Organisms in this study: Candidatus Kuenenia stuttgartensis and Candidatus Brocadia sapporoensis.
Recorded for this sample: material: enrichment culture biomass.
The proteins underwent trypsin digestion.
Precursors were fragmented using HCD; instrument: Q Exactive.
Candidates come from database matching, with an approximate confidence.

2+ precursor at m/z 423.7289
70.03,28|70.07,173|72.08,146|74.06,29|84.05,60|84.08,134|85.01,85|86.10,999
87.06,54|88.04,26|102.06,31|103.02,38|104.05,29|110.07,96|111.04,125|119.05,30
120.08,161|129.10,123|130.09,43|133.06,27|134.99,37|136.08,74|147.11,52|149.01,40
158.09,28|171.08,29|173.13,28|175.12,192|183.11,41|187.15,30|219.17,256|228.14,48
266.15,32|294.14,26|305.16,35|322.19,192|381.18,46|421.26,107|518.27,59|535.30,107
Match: [Gln->pyro-Glu]-QSLNVFR
ID confidence: 99%
Modified residues: cyclisation to pyroglutamate on the N-terminus
Error: +4.4 ppm
Matched intensity: 58%
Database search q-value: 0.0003
From protein: Tryptophan synthase beta chain (trpB, Q1PX47)
Position in protein: 163-169
Organism: Kuenenia stuttgartiensis
Precursor neutral mass: 845.443 Da
Peak labels: y1 (175.12) | y2 (322.19) | y3 (421.26) | y4 (535.30) | y1-NH3 (158.09) | y2-NH3 (305.16) | y4-NH3 (518.27) | b3-H2O (294.14) | a1 (84.05) | a2 (171.08) | int LN (228.14) | V immonium (72.08) | L/I immonium (86.10) | N immonium (87.06) | F immonium (120.08)